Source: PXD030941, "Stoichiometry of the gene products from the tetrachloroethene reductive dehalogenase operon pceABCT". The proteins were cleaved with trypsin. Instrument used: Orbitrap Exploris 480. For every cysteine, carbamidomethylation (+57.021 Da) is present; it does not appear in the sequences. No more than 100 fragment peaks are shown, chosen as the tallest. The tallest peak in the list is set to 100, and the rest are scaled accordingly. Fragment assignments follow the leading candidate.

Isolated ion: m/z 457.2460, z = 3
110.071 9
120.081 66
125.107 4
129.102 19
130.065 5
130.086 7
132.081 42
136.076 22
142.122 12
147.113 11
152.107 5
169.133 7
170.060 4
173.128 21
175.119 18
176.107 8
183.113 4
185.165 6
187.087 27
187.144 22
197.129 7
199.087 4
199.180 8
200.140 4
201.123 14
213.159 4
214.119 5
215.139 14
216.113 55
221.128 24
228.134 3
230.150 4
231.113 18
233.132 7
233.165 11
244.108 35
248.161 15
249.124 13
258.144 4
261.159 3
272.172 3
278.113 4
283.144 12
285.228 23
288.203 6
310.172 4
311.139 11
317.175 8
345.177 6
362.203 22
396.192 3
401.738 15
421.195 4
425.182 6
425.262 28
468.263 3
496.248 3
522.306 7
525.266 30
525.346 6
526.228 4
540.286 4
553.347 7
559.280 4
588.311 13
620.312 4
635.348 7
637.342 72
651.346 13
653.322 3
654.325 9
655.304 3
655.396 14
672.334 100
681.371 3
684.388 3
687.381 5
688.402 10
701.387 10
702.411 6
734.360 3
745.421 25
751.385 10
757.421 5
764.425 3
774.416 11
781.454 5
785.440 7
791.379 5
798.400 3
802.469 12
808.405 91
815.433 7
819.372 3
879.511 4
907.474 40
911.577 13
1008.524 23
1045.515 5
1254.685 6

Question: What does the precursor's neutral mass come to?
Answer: 1368.716 Da, from (m/z − 1.00728) × 3.

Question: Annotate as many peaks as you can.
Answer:
imm. H 110.071
imm. F 120.081
y1 175.119
a2 187.144
b2-H2O 197.129
b2 215.139
int(TVG) 258.144
y2 288.203
y5-H2O 2+ 310.172
b3 362.203
y7-NH3 2+ 396.192
y3 425.262
y9-NH3 2+ 496.248
y4 540.286
y5-NH3 620.312
y5 637.342
y6-NH3 734.360
y6 751.385
y7-NH3 791.379
y7 808.405
y8 907.474
y9 1008.524

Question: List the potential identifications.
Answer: LTFTVGNPDHLR
Assignment confidence: 99%

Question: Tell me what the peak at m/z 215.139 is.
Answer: m/z: 215.139 | Ion: b2 | Description: the first 2 residues (LT), charge 1+

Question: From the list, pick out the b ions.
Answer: b2 and b3.

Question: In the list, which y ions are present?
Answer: y1, y2, y3, y4, y5, y6, y7, y8 and y9.